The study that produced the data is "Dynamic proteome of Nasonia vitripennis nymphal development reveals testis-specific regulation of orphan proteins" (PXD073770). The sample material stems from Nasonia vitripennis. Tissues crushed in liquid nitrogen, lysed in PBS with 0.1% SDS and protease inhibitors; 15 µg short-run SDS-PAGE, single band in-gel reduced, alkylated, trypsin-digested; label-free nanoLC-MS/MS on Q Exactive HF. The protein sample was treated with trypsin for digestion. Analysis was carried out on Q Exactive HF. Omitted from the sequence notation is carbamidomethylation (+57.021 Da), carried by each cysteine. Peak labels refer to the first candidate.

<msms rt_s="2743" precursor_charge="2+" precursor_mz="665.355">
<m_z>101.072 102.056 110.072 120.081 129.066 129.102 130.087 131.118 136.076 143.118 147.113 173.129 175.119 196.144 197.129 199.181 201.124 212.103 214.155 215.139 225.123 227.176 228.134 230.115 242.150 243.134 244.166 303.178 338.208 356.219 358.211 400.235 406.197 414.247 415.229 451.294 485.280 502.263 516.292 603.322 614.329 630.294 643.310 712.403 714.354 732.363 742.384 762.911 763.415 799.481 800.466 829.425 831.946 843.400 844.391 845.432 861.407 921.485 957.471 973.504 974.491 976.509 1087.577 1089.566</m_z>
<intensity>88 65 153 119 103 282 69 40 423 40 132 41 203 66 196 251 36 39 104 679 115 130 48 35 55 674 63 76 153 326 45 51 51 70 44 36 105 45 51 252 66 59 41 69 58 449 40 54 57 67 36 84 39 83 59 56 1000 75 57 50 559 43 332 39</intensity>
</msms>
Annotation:
175.12,y1 +R
303.18,y2 +Q
516.29,y4 +NV
603.32,y5 +S
732.36,y6 +E
861.41,y7 +E
974.49,y8 +I
1087.58,y9 +L
243.13,b2 +EI
356.22,b3 +L
714.35,y6-18
843.40,y7-18
957.47,y8-17
225.12,b2-18
338.21,b3-18
451.29,b4-18
102.06,a1
215.14,a2
199.18,internal IL-28
227.18,internal IL
228.13,internal VQ
101.07,Q immonium
Putative peptide: EILIEESNVQR
Confidence: 99%
Modifications: none
Chemical formula: C56H96N16O21
Explained intensity: 63%
Bonds covered: 8 of 10
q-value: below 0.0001
Protein: Serine/threonine-protein phosphatase (100116897, A0A7M7G7D9)
Protein's organism: Nasonia vitripennis
Measured neutral mass: 1328.695 Da
Order not fixed by the main ion series: E1-I2, N8-V9